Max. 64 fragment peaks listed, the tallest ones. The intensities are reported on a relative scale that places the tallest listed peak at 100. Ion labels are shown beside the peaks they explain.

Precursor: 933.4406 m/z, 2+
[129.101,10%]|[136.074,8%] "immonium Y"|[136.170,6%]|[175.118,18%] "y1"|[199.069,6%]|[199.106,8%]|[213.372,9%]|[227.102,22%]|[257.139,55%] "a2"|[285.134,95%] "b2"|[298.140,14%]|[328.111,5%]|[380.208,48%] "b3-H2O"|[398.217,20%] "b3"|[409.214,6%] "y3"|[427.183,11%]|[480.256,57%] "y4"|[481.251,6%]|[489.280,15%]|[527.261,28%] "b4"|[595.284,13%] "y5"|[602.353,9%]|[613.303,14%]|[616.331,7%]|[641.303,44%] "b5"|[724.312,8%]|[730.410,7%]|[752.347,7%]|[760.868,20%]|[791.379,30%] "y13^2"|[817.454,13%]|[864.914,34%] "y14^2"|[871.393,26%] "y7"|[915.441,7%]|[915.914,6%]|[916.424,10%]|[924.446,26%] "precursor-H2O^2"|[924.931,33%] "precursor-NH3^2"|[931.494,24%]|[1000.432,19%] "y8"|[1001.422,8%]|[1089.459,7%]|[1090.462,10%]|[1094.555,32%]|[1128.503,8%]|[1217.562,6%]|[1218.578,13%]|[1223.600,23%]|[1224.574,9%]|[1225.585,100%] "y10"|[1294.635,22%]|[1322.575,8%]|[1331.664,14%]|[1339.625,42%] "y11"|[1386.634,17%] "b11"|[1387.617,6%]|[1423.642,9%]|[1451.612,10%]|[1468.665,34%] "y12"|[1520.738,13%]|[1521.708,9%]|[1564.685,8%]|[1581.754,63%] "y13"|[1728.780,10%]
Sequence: HFLENPKEFEDAYAR
Assignment confidence: very high
Could also be: none found
Mods: none
Calculated mass: 1864.8744 Da
Matched intensity: 63%
Cleavages seen: 11 of 14
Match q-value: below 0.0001
Precursor neutral mass: 1864.867 Da

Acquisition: Origin (species): Maribacter sp. MAR_2009_72. The study asks how particle-associated Maribacter strains degrade laminarin without a canonical polysaccharide utilization locus. Maribacter sp. MAR_2009_72 was grown on limiting casamino acids alone or with added laminarin, glucose or galactose, in triplicate cultures, and whole-cell proteomes were compared. The sample: strain: MAR_2009_72 (DSM 29384); material: cells; medium: HaHa_100V with 0.3 g/L casamino acids; treatment: galactose; dose: 2 g/L; time: harvest at OD600 0.25. For digestion, trypsin was used. MS2 spectra: HCD, acquired on Q Exactive HF.